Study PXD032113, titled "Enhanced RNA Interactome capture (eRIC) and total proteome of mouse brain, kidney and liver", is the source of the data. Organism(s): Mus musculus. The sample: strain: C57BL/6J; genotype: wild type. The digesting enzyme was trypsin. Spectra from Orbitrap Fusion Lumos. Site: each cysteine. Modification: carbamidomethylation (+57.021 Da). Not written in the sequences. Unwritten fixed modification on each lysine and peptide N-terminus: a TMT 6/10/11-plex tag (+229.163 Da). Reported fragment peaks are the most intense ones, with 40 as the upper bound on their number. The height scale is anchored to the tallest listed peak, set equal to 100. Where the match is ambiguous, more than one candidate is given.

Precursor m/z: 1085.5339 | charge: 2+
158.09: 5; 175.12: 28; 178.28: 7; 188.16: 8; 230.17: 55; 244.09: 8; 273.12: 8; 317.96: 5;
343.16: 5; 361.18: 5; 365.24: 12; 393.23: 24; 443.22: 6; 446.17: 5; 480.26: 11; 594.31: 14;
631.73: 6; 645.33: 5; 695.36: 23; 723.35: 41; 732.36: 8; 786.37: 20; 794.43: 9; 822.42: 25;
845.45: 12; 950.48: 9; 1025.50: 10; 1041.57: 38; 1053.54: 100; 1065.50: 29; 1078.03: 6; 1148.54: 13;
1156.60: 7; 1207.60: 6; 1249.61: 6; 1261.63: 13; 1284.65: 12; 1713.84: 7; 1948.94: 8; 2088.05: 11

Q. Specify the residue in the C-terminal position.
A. R, arginine.

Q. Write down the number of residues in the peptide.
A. The peptide is 17 residues long.

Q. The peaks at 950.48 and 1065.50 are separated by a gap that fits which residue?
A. The observed gap, 115.02, agrees with the residue mass of aspartate (D), 115.03.

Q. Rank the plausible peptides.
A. YSNEVQDM(ox)ILSNAVADR
Posterior probability: 99%

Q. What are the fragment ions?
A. y1 at 175.12; y3 at 361.18; y6 at 645.33; y7 at 732.36; y8 at 845.45; b1 at 393.23; b2 at 480.26; b3 at 594.31; b4 at 723.35; b5 at 822.42; b6 at 950.48; b7 at 1065.50; y1-17 at 158.09; y2-17 at 273.12; y4-17 at 443.22; y10-64 at 1041.57; y11-64 at 1156.60; y12-64 at 1284.65; y16-64 at 1713.84; b8-64 at 1148.54; b9-64 at 1261.63; a1 at 365.24; a4 at 695.36; a5 at 794.43; parent-64^2+ at 1053.54; internal NEV at 343.16; intact tag at 230.17